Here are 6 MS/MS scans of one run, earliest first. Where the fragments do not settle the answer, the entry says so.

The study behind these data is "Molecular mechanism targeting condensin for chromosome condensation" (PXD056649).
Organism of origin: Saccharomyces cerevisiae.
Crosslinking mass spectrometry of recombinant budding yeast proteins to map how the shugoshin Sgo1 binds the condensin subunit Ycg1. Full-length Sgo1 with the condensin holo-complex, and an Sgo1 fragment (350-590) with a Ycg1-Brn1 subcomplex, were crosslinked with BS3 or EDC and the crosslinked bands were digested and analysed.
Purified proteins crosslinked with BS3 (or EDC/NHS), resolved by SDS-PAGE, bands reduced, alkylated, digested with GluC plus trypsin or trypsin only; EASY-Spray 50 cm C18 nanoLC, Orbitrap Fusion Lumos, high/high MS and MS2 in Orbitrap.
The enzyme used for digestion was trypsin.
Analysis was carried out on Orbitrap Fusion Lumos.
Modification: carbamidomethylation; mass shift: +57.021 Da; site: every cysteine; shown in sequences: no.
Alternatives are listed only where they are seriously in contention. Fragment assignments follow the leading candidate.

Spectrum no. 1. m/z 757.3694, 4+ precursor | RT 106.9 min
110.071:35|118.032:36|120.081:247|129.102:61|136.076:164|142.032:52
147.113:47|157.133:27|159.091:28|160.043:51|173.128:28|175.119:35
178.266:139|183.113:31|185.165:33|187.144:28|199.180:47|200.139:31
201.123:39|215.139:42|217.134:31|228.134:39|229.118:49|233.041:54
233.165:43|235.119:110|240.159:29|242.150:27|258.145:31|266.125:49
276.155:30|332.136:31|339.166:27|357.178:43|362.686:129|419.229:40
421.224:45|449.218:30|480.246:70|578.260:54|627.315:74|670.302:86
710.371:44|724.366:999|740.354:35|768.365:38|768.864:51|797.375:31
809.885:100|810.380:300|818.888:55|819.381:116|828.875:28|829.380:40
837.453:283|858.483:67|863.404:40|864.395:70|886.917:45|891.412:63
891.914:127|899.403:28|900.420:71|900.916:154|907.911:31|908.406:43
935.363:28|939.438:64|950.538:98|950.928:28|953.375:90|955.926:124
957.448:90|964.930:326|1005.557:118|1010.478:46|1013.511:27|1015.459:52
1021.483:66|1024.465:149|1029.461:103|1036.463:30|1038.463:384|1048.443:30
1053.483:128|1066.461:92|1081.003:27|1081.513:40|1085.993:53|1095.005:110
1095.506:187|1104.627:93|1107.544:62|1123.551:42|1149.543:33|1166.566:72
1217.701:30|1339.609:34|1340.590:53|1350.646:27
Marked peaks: {"147.113": "y1 +K", "276.155": "y2 +E", "480.246": "y4 +GF", "627.315": "y5 +F", "724.366": "y6 +P", "362.686": "y6++", "837.453": "y7 +I", "419.229": "y7++", "950.538": "y8 +I", "235.119": "b2 +HP", "953.375": "b8", "1066.461": "b9 +I", "828.875": "b15++", "864.395": "b16++ +A", "907.911": "b17++ +S", "964.930": "b19++ +GG", "1038.463": "b20++ +F", "1095.005": "b21++ +I", "129.102": "y1-H2O", "258.145": "y2-H2O", "332.136": "b3-H2O", "935.363": "b8-H2O", "1048.443": "b9-H2O", "899.403": "b17-NH3++", "955.926": "b19-H2O++", "1029.461": "b20-H2O++", "1085.993": "b21-H2O++", "201.123": "int. DI-CO", "229.118": "int. DI", "449.218": "int. PFGF", "578.260": "int. PFGFE", "110.071": "Imm-H", "120.081": "Imm-F", "159.091": "Imm-W", "829.380": "b15++ 13C", "908.406": "b17++ 13C", "1095.506": "b21++ 13C"}
Proposed peptide: HPDWSNTDIPIHADGASGGFIIPFGFEK as its M+1 isotope (confidence 99%)

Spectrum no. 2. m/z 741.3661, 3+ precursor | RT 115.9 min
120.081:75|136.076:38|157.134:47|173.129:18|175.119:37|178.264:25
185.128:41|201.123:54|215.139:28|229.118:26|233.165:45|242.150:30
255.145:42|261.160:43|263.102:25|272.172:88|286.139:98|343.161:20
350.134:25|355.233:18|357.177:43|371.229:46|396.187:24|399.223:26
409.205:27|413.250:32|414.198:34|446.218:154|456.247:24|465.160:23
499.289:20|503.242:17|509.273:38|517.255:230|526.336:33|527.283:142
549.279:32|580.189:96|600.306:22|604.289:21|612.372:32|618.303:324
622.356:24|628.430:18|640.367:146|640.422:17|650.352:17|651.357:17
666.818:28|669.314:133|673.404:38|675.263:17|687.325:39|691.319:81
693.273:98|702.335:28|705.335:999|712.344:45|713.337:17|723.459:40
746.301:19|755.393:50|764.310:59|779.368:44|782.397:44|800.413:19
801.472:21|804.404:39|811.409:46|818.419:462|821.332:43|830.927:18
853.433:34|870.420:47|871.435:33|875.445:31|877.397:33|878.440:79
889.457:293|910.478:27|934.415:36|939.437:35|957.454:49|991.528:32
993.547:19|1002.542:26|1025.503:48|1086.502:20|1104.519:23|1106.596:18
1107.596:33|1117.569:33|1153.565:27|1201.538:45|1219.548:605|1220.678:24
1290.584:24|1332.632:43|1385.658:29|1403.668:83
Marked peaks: {"175.119": "y1 +R", "272.172": "y2 +P", "503.242": "y4 +AC", "604.289": "y5 +T", "691.319": "y6 +S", "804.404": "y7 +I", "875.445": "y8 +A", "286.139": "b3 +LGD", "399.223": "b4 +L", "456.247": "b5 +G", "255.145": "y2-NH3", "371.229": "a4", "120.081": "Imm-F"}
Proposed peptide: LGDLGVIDDSFDVAISTACPR as its M+1 isotope (confidence 90%)

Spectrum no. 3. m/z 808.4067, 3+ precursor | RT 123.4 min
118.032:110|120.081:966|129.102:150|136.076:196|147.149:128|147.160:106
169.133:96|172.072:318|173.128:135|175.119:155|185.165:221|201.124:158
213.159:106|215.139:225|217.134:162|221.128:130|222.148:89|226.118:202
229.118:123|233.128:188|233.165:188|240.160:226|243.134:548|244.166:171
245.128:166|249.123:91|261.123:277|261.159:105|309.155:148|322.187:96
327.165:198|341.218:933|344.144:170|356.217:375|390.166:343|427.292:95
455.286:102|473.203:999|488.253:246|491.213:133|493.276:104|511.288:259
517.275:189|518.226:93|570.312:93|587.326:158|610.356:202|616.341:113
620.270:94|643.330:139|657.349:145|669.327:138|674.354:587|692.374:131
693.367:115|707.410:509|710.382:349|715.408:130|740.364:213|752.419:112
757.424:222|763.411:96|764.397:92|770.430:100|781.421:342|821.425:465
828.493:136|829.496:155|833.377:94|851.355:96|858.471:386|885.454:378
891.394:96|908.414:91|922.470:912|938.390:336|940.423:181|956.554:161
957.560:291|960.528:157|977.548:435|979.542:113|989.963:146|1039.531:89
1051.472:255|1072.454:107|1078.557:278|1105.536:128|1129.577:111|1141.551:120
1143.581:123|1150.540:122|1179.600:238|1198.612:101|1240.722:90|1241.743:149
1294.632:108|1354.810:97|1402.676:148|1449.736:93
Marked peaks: {"244.166": "y2 +PK", "341.218": "y3 +P", "488.253": "y4 +M(ox)", "587.326": "y5 +V", "674.354": "y6 +S", "821.425": "y7 +F", "922.470": "y8 +T", "1078.557": "y10 +GV", "1294.632": "y12 +SE", "243.134": "b2 +LE", "356.217": "b3 +L", "455.286": "b4 +V", "570.312": "b5 +D", "657.349": "b6 +S", "770.430": "b7 +L", "885.454": "b8 +D", "1129.577": "b10 +PF", "1402.676": "b13 +SEG", "129.102": "y1-H2O", "610.356": "y6-CH4SO", "757.424": "y7-CH4SO", "858.471": "y8-CH4SO", "752.419": "b7-H2O", "215.139": "a2", "427.292": "a4", "518.226": "int. PFSEG", "120.081": "Imm-F"}
Proposed peptide: LELVDSLDPFSEGVTFSVM(ox)PPK (confidence 99%)

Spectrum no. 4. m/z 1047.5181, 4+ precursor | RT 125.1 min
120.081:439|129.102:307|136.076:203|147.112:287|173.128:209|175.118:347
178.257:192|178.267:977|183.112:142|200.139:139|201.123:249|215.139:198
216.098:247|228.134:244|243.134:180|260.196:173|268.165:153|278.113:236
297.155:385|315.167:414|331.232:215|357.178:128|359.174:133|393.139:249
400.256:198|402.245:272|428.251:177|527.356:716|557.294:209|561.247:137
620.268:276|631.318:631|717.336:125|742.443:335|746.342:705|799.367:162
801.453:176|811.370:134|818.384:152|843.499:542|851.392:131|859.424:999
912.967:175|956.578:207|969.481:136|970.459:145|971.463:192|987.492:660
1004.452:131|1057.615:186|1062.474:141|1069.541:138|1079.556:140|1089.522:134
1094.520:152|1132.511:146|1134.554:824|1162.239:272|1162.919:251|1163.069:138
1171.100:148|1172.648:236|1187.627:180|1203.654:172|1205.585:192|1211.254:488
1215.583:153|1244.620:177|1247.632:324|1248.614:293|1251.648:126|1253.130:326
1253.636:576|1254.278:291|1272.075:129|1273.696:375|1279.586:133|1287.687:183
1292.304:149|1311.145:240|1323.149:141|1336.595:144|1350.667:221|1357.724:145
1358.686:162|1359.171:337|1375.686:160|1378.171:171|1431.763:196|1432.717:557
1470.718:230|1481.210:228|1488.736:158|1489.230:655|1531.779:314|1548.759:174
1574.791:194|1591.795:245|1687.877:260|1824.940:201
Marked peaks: {"175.118": "y1 +R", "402.245": "y3 +NI", "631.318": "y5 +ND", "746.342": "y6 +D", "859.424": "y7 +I", "987.492": "y8 +Q", "1134.554": "y9 +F", "1247.632": "y10 +L", "1375.686": "y11 +Q", "1432.717": "y12 +G", "1531.779": "y13 +V", "1687.877": "y15 +GV", "1824.940": "y16 +H", "912.967": "y16++", "1079.556": "y19++ +SFV", "1253.130": "y22++ +FEA", "1359.171": "y24++ +PN(deam)", "1489.230": "y26++ +PY", "1069.541": "y28+++ +TK", "201.123": "b2 +VT", "315.167": "b3 +N", "428.251": "b4 +L", "557.294": "b5 +E", "1470.718": "b12", "1378.171": "b24++", "969.481": "y8-H2O", "970.459": "y8-NH3", "1358.686": "y11-NH3", "1171.100": "y21-NH3++", "1244.620": "y22-NH3++", "1350.667": "y24-NH3++", "183.112": "b2-H2O", "297.155": "b3-H2O", "971.463": "b16-NH3++", "1591.795": "b28-H2O++", "173.128": "a2", "400.256": "a4", "200.139": "int. NL-CO", "215.139": "int. LE-CO", "216.098": "int. TN", "228.134": "int. NL", "243.134": "int. LE", "278.113": "int. NY", "357.178": "int. NLE", "620.268": "int. PYPN(deam)F", "120.081": "Imm-F", "136.076": "Imm-Y", "1253.636": "y22++ 13C"}
Proposed peptide: VTNLEFNYTKPYPN(deam)FEASFVHGVVGQLFQIDNDNIR (confidence 65%) / VTNLEFN(deam)YTKPYPNFEASFVHGVVGQLFQIDNDNIR (confidence 25%)

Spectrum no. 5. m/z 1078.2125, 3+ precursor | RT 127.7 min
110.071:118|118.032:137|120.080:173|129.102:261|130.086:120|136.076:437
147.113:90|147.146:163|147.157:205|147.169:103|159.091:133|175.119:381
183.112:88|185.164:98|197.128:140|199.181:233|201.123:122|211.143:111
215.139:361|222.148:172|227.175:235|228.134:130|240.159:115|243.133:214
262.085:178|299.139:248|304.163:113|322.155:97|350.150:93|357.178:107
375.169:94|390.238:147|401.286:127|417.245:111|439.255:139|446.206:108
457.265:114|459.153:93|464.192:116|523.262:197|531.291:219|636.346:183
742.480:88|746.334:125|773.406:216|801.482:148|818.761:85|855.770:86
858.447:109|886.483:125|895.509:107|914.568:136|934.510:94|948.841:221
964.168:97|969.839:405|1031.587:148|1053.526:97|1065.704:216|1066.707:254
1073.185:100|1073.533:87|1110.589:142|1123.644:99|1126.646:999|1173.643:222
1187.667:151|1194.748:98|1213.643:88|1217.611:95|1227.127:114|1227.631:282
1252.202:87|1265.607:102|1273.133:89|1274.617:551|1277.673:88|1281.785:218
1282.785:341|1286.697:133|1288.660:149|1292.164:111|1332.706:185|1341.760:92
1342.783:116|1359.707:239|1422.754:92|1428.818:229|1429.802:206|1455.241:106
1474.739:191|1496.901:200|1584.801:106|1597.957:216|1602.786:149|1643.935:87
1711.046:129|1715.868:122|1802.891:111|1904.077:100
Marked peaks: {"175.119": "y1 +R", "401.286": "y3 +LI", "801.482": "y7", "914.568": "y8 +I", "1126.646": "y10 +PD", "1428.818": "y13 +SSK", "895.509": "y16++ +FTI", "299.139": "a2", "120.080": "Imm-F", "136.076": "Imm-Y"}
Proposed peptide: YYPM(ox)CEQALSALFTISSKPDILATDLIR (confidence 90%)

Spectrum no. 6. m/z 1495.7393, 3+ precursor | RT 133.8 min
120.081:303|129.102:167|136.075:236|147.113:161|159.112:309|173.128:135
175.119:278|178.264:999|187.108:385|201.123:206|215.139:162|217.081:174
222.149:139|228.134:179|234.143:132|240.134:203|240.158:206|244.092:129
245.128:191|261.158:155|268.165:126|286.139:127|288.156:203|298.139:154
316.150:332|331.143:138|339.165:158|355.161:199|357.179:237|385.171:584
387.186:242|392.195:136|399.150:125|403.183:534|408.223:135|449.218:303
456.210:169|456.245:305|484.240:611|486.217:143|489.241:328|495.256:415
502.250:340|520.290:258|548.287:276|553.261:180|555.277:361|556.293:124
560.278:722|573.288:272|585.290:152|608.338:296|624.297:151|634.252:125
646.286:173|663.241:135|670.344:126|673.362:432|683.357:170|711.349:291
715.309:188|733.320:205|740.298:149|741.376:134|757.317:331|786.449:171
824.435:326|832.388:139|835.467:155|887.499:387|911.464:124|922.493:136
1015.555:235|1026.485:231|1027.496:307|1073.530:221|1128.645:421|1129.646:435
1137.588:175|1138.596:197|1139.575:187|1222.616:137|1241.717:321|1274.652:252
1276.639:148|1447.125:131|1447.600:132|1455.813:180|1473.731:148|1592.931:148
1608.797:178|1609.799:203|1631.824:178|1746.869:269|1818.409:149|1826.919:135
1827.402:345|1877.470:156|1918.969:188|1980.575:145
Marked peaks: {"147.113": "y1 +K", "234.143": "y2 +S", "495.256": "y4 +NF", "608.338": "y5 +I", "835.467": "y7 +NI", "1137.588": "y10 +NST", "1274.652": "y11 +H", "1746.869": "y15", "187.108": "b2 +SV", "288.156": "b3 +T", "403.183": "b4 +D", "502.250": "b5 +V", "573.288": "b6 +A", "733.320": "b7 +C", "832.388": "b8 +V", "129.102": "y1-H2O", "1631.824": "y14-H2O", "1073.530": "y19-H2O++", "385.171": "b4-H2O", "484.240": "b5-H2O", "555.277": "b6-H2O", "715.309": "b7-H2O", "159.112": "a2", "286.139": "int. DVA", "298.139": "int. VTD-H2O", "316.150": "int. VTD", "331.143": "int. VAC", "387.186": "int. TDVA", "392.195": "int. PFF", "449.218": "int. PFFG", "548.287": "int. PFFGV", "711.349": "int. PFFGVY", "120.081": "Imm-F", "136.075": "Imm-Y", "1138.596": "y10 13C"}
Proposed peptide: SVTDVACVPFFGVYLSDLTFTFVGNPDFLHNSTNIINFSK as its M+2 isotope (confidence 85%)